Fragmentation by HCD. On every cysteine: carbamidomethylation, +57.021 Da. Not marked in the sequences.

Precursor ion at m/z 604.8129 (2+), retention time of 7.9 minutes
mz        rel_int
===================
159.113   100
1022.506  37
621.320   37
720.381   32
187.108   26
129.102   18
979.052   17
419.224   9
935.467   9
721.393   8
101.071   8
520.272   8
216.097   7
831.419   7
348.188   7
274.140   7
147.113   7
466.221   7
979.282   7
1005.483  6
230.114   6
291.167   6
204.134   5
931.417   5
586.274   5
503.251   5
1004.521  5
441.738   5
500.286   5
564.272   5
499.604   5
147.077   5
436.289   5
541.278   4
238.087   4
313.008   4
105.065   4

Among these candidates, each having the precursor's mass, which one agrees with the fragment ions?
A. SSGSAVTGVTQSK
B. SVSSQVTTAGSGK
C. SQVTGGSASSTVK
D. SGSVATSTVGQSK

B

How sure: 99%
Labelled peaks: 159.113 a2 | 1022.506 y11 | 621.320 y7 | 720.381 y8 | 187.108 b2 | 129.102 y1-H2O | 419.224 y5 | 101.071 immonium Q | 520.272 y6 | 216.097 internal SQ | 831.419 y9-NH3 | 348.188 y4 | 274.140 b3 | 147.113 y1 | 1005.483 b11 | 230.114 internal TAG | 291.167 y3 | 204.134 y2